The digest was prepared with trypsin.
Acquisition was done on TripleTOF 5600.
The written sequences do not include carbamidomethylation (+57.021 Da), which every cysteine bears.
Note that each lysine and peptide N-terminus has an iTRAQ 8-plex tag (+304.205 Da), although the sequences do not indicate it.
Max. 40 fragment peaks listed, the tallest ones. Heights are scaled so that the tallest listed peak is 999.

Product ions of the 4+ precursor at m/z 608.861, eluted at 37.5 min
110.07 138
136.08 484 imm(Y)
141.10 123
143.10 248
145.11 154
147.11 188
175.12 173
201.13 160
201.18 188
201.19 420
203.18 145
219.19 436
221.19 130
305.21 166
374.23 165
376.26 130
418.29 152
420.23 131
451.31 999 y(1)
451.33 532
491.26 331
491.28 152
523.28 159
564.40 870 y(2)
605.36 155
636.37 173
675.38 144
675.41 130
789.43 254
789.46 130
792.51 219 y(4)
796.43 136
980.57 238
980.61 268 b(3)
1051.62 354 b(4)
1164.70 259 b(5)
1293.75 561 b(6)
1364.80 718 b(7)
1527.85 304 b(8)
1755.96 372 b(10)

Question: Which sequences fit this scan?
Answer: KQDAIEAYIDIIK (prob. 0.99)

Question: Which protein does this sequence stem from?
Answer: Signal recognition particle subunit SRP72 (Ahy_A03g010195, A0A445DLY7), residues 246 to 258; it is shared, with other genes numbering 3.

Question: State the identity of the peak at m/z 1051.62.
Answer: It is b(4) at m/z 1051.62: the first 4 residues (KQDA), charge 1+.